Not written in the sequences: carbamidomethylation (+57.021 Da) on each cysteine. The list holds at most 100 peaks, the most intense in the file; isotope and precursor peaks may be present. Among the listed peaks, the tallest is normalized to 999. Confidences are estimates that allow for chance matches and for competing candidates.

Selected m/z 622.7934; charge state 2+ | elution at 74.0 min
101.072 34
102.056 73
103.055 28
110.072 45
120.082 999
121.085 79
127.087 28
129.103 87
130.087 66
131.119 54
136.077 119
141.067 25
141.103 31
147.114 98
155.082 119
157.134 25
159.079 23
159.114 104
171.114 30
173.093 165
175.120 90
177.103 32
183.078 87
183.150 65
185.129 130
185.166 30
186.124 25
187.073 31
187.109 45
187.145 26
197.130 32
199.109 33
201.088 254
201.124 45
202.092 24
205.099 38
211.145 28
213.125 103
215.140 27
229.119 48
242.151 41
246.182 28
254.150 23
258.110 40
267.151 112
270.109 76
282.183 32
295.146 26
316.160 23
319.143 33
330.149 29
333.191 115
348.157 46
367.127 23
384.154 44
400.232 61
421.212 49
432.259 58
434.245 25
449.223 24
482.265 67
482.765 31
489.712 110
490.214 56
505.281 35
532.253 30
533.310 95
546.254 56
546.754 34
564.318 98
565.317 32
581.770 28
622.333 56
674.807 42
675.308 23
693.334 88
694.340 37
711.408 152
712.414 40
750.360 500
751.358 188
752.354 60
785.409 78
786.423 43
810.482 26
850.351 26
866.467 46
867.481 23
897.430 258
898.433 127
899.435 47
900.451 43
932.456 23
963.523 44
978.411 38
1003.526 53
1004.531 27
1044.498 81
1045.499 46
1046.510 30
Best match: EAFFGCTVGTR
Assignment confidence: near certain, 99%
Competing matches: none found
Modifications: only the fixed ones; Molecular formula: C54H81N15O17S; Mass error: +5.4 ppm; Taxon: Candida albicans; Order not fixed by the main ion series: E1-A2, G9-T10
Matched peaks: 175.120 (y1), 333.191 (y3), 432.259 (y4), 533.310 (y5), 693.334 (y6), 750.360 (y7), 897.430 (y8), 449.223 (y8++), 1044.498 (y9), 201.088 (b2), 348.157 (b3), 316.160 (y3-NH3), 183.078 (b2-H2O), 330.149 (b3-H2O), 102.056 (a1), 173.093 (a2), 141.067 (int(GT-H2O)), 159.079 (int(GT)), 177.103 (int(FG-CO)), 201.124 (int(TV)), 205.099 (int(FG)), 267.151 (int(FF-CO)), 295.146 (int(FF)), 120.082 (imm F), 121.085 (imm F 13C), 202.092 (b2 13C), 694.340 (y6 13C), 751.358 (y7 13C), 898.433 (y8 13C), 899.435 (y8 13C2), 1045.499 (y9 13C), 1046.510 (y9 13C2)

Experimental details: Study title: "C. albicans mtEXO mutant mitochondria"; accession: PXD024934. The sample comes from Candida albicans. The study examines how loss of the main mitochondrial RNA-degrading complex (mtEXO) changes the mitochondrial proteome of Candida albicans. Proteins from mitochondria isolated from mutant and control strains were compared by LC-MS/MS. Sample details: material: isolated mitochondria; extract: FASP trypsin digest. Protein cleavage by trypsin. Acquisition: HCD on LTQ Orbitrap Elite.